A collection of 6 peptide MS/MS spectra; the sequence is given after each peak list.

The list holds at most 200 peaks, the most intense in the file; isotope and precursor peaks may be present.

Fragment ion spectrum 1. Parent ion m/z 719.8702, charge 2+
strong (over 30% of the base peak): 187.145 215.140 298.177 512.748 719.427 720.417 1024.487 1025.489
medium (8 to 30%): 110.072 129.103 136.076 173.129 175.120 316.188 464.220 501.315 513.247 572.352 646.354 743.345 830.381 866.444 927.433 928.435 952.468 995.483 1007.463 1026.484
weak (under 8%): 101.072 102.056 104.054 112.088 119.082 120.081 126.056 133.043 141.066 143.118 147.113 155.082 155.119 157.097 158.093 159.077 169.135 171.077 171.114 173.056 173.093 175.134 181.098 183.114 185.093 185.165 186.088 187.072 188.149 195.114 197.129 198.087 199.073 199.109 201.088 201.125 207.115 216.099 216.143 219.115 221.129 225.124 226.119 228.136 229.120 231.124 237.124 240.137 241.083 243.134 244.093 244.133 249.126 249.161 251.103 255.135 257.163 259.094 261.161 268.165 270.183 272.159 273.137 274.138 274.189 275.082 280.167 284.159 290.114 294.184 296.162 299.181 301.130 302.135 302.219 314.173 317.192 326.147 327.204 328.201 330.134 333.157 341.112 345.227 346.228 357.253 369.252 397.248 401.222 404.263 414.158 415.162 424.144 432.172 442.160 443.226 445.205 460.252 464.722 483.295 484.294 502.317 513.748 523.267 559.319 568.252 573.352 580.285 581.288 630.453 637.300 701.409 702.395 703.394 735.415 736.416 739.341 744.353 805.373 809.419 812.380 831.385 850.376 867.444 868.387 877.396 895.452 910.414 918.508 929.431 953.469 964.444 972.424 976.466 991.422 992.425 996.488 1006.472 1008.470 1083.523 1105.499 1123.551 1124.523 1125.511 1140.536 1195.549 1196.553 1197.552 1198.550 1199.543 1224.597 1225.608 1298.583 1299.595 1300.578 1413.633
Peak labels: y1 at 175.120 | y4 at 523.267 | y5 at 580.285 | y6 at 743.345 | y7 at 830.381 | y8 at 927.433 | y8^2 at 464.220 | y9 at 1024.487 | y9^2 at 512.748 | y10 at 1123.551 | y11 at 1224.597 | b2 at 215.140 | b3 at 316.188 | y1-17 at 158.093 | y7-18 at 812.380 | y8-17 at 910.414 | y9-18 at 1006.472 | y9-17 at 1007.463 | b2-18 at 197.129 | b3-18 at 298.177 | b4-18 at 397.248 | a2 at 187.145 | int(PS-28) at 157.097 | int(TV-28) at 173.129 | int(TV-18) at 183.114 | int(PS) at 185.093 | int(GQ) at 186.088 | int(PP) at 195.114 | int(TV) at 201.125 | int(SY) at 251.103 | int(VPP) at 294.184 | Imm-Q at 101.072 | Imm-R-17 at 112.088 | Imm-Y at 136.076 | a2 M+1 at 188.149 | b2 M+1 at 216.143 | b3-18 M+1 at 299.181 | b3 M+1 at 317.192 | y8^2 M+1 at 464.722 | y9^2 M+1 at 513.247 | y9^2 M+2 at 513.748 | y5 M+1 at 581.288 | y6 M+1 at 744.353 | y7 M+1 at 831.385 | y8 M+1 at 928.435 | y8 M+2 at 929.431 | y9-17 M+1 at 1008.470 | y9 M+1 at 1025.489 | y9 M+2 at 1026.484 | y11 M+1 at 1225.608
First choice: TLTVPPSYGYGQR (confidence 99%)
Calculated monoisotopic mass: 1437.7252 Da; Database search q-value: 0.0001; Observed mass: 1437.726 Da; Order not shown by the fragments: T1-L2, Y10-Q12

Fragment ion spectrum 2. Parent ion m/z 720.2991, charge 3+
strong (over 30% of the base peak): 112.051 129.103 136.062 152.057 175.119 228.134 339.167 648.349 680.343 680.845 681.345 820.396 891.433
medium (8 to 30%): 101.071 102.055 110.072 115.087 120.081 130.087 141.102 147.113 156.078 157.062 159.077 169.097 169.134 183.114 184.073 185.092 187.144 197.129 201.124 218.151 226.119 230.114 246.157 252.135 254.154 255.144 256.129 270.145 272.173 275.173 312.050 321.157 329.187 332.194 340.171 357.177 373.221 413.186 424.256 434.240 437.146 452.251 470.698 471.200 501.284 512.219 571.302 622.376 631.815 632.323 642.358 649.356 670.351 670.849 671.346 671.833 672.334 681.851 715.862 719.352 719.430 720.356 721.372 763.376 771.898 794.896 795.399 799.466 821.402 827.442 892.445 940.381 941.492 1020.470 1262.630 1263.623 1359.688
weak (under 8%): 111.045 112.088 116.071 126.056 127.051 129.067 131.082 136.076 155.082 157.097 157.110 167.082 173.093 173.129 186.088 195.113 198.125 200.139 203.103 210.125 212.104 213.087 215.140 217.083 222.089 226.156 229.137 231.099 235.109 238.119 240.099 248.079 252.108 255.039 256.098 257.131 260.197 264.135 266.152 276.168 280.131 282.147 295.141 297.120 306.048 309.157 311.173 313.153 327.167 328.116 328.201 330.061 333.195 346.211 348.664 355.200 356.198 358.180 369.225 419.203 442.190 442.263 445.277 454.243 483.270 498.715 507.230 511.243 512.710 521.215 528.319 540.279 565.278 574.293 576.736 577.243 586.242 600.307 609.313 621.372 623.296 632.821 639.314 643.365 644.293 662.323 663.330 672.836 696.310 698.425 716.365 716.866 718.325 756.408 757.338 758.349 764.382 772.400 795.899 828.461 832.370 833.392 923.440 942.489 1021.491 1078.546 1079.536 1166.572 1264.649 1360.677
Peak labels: y1 at 175.119 | y2 at 272.173 | y3 at 373.221 | y4 at 501.284 | y5 at 648.349 | y6 at 763.376 | y7 at 820.396 | y8 at 891.433 | y9 at 1020.470 | y1-18 at 157.110 | y2-17 at 255.144 | y3-17 at 356.198 | y4-18 at 483.270 | b2-98 at 127.051 | b3-98 at 184.073 | b7-98 at 511.243 | b9-98 at 696.310 | b9-98^2 at 348.664 | b10-98^2 at 413.186 | b11-98 at 940.381 | b11-98^2 at 470.698 | b12-98^2 at 521.215 | Imm-Q at 101.071 | Imm-E at 102.055 | Imm-R-17 at 112.088 | Imm-F at 120.081 | b11-98^2 M+1 at 471.200 | y5 M+1 at 649.356 | y6 M+1 at 764.382 | y7 M+1 at 821.402
First choice: GS(+79.97)GGGGRGQEDTEAGDFQTPR (confidence 99%)
Calculated monoisotopic mass: 2157.8713 Da; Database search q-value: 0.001; Observed mass: 2157.875 Da; Order not shown by the fragments: G1-T12

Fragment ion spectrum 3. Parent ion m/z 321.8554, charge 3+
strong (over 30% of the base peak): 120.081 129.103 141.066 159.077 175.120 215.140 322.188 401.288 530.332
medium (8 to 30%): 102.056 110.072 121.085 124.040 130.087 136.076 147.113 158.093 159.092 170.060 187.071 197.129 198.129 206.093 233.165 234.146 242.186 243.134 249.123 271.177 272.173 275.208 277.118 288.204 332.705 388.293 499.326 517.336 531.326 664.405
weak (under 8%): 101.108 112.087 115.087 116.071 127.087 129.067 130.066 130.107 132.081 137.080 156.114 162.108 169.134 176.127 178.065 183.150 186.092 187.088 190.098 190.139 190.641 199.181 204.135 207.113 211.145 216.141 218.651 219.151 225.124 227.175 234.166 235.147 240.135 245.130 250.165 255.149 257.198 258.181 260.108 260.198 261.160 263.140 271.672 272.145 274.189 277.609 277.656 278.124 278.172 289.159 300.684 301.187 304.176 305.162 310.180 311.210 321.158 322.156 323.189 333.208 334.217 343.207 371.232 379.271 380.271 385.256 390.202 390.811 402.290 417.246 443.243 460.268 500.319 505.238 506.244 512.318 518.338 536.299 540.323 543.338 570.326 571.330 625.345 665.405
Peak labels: y1 at 147.113 | y2 at 275.208 | y3 at 388.293 | y4 at 517.336 | y5 at 664.405 | y5^2 at 332.705 | b2 at 187.071 | y1-18 at 129.103 | y1-17 at 130.087 | y2-18 at 257.198 | y2-17 at 258.181 | y4-18 at 499.326 | y4-18^2 at 250.165 | a2 at 159.077 | int(ELK) at 371.232 | int(EIF) at 390.202 | Imm-K at 101.108 | Imm-E at 102.056 | Imm-F at 120.081 | Imm-F M+1 at 121.085 | y1-18 M+1 at 130.107 | y5^2 M+1 at 333.208 | y4 M+1 at 518.338 | y5 M+1 at 665.405
First choice: GEIFELKK (confidence 99%)
Calculated monoisotopic mass: 962.5437 Da; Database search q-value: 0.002; Observed mass: 962.544 Da; Order not shown by the fragments: G1-E2

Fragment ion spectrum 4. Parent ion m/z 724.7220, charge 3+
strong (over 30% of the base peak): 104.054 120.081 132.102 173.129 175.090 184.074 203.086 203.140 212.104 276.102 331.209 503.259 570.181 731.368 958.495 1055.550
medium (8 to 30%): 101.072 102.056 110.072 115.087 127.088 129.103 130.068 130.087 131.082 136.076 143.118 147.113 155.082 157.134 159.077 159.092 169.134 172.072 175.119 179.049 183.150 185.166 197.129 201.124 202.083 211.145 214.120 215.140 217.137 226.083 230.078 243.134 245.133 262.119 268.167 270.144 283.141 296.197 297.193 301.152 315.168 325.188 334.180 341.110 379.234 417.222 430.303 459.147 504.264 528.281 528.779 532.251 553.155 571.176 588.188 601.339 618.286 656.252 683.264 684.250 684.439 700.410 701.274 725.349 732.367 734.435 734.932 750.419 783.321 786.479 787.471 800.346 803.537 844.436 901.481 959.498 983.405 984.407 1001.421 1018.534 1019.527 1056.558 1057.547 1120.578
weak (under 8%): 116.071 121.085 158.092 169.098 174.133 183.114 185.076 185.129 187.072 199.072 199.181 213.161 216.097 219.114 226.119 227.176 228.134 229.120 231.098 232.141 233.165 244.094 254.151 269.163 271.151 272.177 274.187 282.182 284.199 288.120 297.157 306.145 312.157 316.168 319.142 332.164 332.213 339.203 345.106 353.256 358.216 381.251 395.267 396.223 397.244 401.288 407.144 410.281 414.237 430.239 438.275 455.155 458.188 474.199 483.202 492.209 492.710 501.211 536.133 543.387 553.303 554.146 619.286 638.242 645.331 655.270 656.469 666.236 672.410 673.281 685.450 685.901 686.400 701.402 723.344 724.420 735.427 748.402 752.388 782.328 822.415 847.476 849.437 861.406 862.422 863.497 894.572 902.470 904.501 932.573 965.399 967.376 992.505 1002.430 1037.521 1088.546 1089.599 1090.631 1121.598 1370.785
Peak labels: y1 at 175.119 | y2 at 232.141 | y3 at 331.209 | y5 at 503.259 | y6 at 618.286 | y7 at 731.368 | y9 at 901.481 | y10 at 958.495 | y11 at 1055.550 | y11^2 at 528.281 | b2 at 197.129 | b3 at 296.197 | b4 at 395.267 | b7 at 700.410 | b8 at 847.476 | b9 at 904.501 | b10 at 1018.534 | y1-17 at 158.092 | a2 at 169.134 | a7 at 672.410 | int(PGG) at 212.104 | int(GGL) at 228.134 | int(VPG) at 254.151 | int(GLL) at 284.199 | int(TGF) at 306.145 | int(FGN) at 319.142 | int(PGGL) at 325.188 | int(PVVT) at 397.244 | int(PGGLL) at 438.275 | int(PGGLLD) at 553.303 | int(PVVTGF) at 601.339 | Imm-F at 120.081 | Imm-F M+1 at 121.085 | y3 M+1 at 332.213 | y5 M+1 at 504.264 | y11^2 M+1 at 528.779 | y6 M+1 at 619.286 | y7 M+1 at 732.367 | y10 M+1 at 959.498 | y11 M+1 at 1056.558
First choice: VPVVTGFFGNVPGGLLDGDVGR (confidence 99%)
Calculated monoisotopic mass: 2171.1375 Da; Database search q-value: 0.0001; Observed mass: 2171.144 Da; Order not shown by the fragments: V1-P2, T5-F7, G14-L15, G18-D19

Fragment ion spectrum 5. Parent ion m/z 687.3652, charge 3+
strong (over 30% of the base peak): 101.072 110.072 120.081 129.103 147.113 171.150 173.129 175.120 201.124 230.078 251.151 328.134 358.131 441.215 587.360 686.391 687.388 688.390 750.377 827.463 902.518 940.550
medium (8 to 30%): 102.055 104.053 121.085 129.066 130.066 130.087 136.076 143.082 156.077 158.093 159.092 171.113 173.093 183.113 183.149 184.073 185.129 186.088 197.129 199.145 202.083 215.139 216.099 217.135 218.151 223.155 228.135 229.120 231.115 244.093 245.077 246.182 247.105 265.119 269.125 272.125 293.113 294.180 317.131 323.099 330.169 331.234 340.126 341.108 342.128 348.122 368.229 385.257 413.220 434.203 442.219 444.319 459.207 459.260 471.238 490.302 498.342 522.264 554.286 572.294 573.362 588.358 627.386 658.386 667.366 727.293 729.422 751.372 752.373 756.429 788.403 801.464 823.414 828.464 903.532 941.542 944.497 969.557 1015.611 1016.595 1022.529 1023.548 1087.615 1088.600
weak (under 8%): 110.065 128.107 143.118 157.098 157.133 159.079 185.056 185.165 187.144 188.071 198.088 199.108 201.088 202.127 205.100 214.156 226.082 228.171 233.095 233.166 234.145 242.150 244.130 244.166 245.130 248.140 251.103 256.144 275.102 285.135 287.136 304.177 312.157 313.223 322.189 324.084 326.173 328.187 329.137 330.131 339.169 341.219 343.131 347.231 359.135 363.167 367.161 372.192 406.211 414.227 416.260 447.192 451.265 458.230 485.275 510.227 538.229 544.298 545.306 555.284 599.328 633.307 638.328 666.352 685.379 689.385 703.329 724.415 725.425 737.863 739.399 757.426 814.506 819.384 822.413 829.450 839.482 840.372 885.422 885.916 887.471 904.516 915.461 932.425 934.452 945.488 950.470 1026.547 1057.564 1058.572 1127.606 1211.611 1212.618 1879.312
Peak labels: y1 at 147.113 | y2 at 294.180 | y3^2 at 197.129 | y4 at 490.302 | y5 at 587.360 | y6 at 724.415 | y10 at 1211.611 | b2 at 251.151 | b3 at 322.189 | b5 at 522.264 | b7 at 750.377 | y1-18 at 129.103 | y1-17 at 130.087 | b3-18 at 304.177 | a2 at 223.155 | int(AAE) at 272.125 | int(IDV) at 328.187 | Imm-E at 102.055 | Imm-H at 110.072 | Imm-F at 120.081 | Imm-W at 159.092 | Imm-F M+1 at 121.085 | y5 M+1 at 588.358 | y10 M+1 at 1212.618
First choice: HLAAEIDVATWEHPPVFK (confidence 90%)
Calculated monoisotopic mass: 2059.0527 Da; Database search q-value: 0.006; Observed mass: 2059.074 Da; Order not shown by the fragments: H1-L2, A4-E5, I6-D7, A9-E12

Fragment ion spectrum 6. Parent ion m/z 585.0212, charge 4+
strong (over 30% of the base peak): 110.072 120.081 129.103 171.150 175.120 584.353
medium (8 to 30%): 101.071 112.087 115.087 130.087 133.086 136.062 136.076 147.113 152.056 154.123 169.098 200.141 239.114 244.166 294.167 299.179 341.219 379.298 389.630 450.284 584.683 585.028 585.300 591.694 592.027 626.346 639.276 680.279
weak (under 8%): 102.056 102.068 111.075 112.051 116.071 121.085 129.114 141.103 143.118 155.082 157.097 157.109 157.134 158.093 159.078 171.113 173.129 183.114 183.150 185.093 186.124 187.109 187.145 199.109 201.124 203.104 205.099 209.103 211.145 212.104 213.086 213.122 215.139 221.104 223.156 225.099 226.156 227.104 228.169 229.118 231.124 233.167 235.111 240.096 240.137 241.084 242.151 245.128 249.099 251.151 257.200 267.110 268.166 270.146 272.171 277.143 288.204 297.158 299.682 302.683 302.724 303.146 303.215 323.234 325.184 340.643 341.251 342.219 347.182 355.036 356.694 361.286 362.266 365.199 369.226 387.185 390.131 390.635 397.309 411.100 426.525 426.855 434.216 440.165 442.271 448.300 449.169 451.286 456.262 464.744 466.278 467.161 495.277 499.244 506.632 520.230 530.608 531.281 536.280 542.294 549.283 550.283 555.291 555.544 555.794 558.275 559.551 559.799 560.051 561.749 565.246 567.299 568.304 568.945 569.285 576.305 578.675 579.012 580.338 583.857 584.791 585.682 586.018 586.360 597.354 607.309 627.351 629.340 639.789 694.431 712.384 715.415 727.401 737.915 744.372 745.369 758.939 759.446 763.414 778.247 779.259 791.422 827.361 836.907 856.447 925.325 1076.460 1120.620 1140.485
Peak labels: y1 at 175.120 | y2 at 303.215 | y3 at 450.284 | y4 at 597.354 | y4^2 at 299.179 | y5 at 712.384 | y5^2 at 356.694 | b3 at 365.199 | y1-18 at 157.109 | y1-17 at 158.093 | y14-98^2 at 836.907 | b3-18 at 347.182 | b5-18 at 549.283 | a2 at 200.141 | p^4 at 585.028 | int(PAV) at 268.166 | int(TPA) at 270.146 | Imm-E at 102.056 | Imm-H at 110.072 | Imm-R-17 at 112.087 | Imm-F at 120.081 | Imm-R at 129.114 | Imm-H M+1 at 111.075 | Imm-F M+1 at 121.085 | y4^2 M+1 at 299.682 | y3 M+1 at 451.286
First choice: NLHTTPAVKHES(+79.97)DDDFFKR (confidence 85%); other (confidence 15%)
Calculated monoisotopic mass: 2336.0587 Da; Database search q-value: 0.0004; Observed mass: 2336.056 Da; Order not shown by the fragments: N1-H3, T4-D14

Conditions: Origin (species): Neurospora crassa. The enzyme used for digestion was trypsin. The instrument was Q Exactive.